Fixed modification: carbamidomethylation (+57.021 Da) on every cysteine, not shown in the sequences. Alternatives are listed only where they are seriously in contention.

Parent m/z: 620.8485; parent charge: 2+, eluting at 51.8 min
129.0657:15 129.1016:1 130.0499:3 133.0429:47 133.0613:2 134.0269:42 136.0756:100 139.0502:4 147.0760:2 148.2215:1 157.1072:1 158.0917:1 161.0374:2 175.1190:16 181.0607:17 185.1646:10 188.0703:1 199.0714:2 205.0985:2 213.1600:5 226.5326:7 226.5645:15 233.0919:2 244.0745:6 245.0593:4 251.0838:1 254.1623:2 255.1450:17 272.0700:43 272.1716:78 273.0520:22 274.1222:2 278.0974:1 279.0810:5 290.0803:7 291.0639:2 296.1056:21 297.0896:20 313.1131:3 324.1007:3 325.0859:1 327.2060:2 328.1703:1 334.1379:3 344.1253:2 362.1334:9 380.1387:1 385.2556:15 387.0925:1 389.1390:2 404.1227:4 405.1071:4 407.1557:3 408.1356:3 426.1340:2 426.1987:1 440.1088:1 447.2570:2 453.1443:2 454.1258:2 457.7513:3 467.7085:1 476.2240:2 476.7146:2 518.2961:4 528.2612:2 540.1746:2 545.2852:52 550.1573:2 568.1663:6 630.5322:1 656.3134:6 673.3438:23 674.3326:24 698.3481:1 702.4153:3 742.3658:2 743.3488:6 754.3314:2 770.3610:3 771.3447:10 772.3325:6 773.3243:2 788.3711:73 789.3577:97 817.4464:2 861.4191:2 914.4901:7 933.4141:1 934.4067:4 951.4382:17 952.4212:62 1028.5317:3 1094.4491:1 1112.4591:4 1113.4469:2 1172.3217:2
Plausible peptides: {"LVNPDAIASNVK": "90%"}
Elemental formula: C54H93N15O18 | Monoisotopic mass: 1239.6823 Da | Error: +0.1 ppm | Matched intensity: 4% | Backbone bonds with an ion: 6 of 11 | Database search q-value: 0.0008 | From protein: Alanine--tRNA ligase (alaS, A0AAE5XBR6) | Residues: 747-758 | Taxon: Fervidobacterium changbaicum | Neutral mass: 1239.682 Da | Order not shown by the fragments: L1-V2, A6-I7, S9-K12
Peak annotations: {"185.1646": "a2+", "914.4901": "y9+", "213.1600": "b2+", "518.2961": "y5+", "702.4153": "y7+", "457.7513": "y9++", "1028.5317": "y10+", "817.4464": "y8+", "327.2060": "b3+", "447.2570": "y4+", "129.1016": "y1-H2O+"}

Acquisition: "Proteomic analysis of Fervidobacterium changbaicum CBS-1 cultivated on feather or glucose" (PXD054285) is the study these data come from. Sample from Fervidobacterium changbaicum. The sample: strain: CBS-1; genome: CP026721. Enzymatic digestion was performed using trypsin. The instrument was Orbitrap Exploris 480.